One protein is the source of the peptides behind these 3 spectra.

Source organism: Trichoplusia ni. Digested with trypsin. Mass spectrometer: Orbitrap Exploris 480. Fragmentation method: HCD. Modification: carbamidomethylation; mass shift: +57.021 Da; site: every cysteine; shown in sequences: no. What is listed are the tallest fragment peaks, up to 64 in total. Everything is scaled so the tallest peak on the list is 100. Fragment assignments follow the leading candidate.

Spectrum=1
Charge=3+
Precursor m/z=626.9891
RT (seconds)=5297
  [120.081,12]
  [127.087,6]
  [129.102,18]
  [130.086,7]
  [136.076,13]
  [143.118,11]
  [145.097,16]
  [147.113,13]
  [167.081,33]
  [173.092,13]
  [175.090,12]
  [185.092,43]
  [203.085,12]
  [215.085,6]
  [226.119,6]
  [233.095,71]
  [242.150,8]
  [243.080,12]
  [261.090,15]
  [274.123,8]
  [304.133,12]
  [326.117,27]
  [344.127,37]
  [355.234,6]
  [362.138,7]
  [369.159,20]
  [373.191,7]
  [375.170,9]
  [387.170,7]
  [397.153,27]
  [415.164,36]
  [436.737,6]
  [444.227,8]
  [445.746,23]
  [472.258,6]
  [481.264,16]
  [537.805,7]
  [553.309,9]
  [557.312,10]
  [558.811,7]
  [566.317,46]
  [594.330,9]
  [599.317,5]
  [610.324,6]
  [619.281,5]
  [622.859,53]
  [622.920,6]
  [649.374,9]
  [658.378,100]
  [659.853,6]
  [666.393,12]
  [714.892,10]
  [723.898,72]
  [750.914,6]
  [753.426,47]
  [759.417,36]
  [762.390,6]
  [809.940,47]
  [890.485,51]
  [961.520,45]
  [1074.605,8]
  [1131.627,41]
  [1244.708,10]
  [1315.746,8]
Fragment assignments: 147.113 = y1 | 553.309 = y4 | 666.393 = y5 | 753.426 = y6 | 890.485 = y7 | 445.746 = y7++ | 961.520 = y8 | 481.264 = y8++ | 1074.605 = y9 | 537.805 = y9++ | 1131.627 = y10 | 566.317 = y10++ | 1244.708 = y11 | 622.859 = y11++ | 1315.746 = y12 | 658.378 = y12++ | 723.898 = y13++ | 759.417 = y14++ | 809.940 = y15++ | 261.090 = b2 | 362.138 = b3 | 129.102 = y1-H2O | 130.086 = y1-NH3 | 436.737 = y7-H2O++ | 472.258 = y8-H2O++ | 557.312 = y10-H2O++ | 714.892 = y13-H2O++ | 243.080 = b2-H2O | 344.127 = b3-H2O | 415.164 = b4-H2O | 233.095 = a2 | 145.097 = internal TA-CO | 173.092 = internal TA | 175.090 = internal AM-CO | 203.085 = internal AM | 242.150 = internal ALG | 274.123 = internal AMA | 304.133 = internal MTA | 355.234 = internal ALGL | 373.191 = internal MALG | 375.170 = internal TAMA | 136.076 = immonium Y
Likeliest peptide: EMTAMALGLAHSLSRYK (secure, 99%)

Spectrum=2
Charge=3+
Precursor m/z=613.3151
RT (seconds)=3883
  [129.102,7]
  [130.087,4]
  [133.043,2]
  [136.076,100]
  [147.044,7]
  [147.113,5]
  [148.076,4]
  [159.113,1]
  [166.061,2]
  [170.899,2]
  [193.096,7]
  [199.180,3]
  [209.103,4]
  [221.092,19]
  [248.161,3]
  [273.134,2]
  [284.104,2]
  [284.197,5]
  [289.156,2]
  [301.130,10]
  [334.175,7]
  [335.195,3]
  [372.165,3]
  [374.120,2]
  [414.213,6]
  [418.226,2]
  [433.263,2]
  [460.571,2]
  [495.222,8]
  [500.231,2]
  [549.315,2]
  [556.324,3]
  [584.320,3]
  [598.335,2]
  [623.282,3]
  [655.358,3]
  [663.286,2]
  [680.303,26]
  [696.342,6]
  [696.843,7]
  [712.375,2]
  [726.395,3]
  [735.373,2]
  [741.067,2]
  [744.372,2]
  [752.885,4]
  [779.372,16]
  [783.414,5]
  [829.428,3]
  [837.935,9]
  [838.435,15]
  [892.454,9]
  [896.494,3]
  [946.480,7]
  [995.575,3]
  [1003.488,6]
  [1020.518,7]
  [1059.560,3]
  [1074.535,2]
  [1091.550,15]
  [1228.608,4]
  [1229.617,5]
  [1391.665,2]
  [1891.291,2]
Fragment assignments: 147.113 = y1 | 248.161 = y2 | 335.195 = y3 | 495.222 = y4 | 623.282 = y5 | 680.303 = y6 | 779.372 = y7 | 892.454 = y8 | 1020.518 = y9 | 1091.550 = y10 | 1228.608 = y11 | 1391.665 = y12 | 696.342 = y12++ | 752.885 = y13++ | 837.935 = y15++ | 221.092 = b2 | 334.175 = b3 | 946.480 = b8 | 1059.560 = b9 | 129.102 = y1-H2O | 130.087 = y1-NH3 | 1003.488 = y9-NH3 | 1074.535 = y10-NH3 | 744.372 = y13-NH3++ | 829.428 = y15-NH3++ | 193.096 = a2 | 209.103 = internal HA | 273.134 = internal YH-CO | 284.197 = internal GLI | 301.130 = internal YH | 372.165 = internal YHA | 414.213 = internal IYH | 133.043 = immonium C(cam) | 136.076 = immonium Y | 696.843 = y12++ isotope | 838.435 = y15++ isotope | 1229.617 = y11 isotope
Likeliest peptide: YGLIYHAQLVGQCSTK (secure, 99%)

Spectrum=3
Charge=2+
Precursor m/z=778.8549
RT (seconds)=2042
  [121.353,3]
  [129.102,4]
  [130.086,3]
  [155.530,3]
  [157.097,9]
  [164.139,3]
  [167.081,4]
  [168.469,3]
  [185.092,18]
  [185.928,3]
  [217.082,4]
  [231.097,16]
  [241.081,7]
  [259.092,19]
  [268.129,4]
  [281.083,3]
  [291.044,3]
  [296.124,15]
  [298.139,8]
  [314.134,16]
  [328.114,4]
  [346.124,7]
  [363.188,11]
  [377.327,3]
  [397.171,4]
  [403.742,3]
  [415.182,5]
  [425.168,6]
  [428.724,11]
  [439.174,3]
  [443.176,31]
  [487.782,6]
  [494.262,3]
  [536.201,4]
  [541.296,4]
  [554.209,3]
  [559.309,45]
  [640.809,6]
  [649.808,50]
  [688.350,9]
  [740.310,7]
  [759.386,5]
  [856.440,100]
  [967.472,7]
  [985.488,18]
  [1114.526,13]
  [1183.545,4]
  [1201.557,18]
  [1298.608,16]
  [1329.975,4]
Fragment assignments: 363.188 = y3 | 559.309 = y5 | 688.350 = y6 | 759.386 = y7 | 856.440 = y8 | 428.724 = y8++ | 985.488 = y9 | 1114.526 = y10 | 1201.557 = y11 | 1298.608 = y12 | 649.808 = y12++ | 259.092 = b2 | 443.176 = b4 | 129.102 = y1-H2O | 130.086 = y1-NH3 | 541.296 = y5-H2O | 967.472 = y9-H2O | 1183.545 = y11-H2O | 640.809 = y12-H2O++ | 241.081 = b2-H2O | 425.168 = b4-H2O | 554.209 = b5-H2O | 231.097 = a2 | 415.182 = a4 | 157.097 = internal PS-CO | 167.081 = internal PS-H2O | 185.092 = internal PS | 217.082 = internal SE | 296.124 = internal EPS-H2O | 298.139 = internal EPA | 314.134 = internal EPS | 328.114 = internal SEE-H2O | 346.124 = internal SEE | 494.262 = internal PAEPV
Likeliest peptide: EEPSEEPAEPVSEK (secure, 99%)

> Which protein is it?
Nucleolar protein 58 (LOC113501219, A0A7E5WD37).

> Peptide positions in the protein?
EMTAMALGLAHSLSRYK (135-151), YGLIYHAQLVGQCSTK (339-354), EEPSEEPAEPVSEK (481-494).

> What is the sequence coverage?
The protein has 535 residues and they cover 47 of them (9%).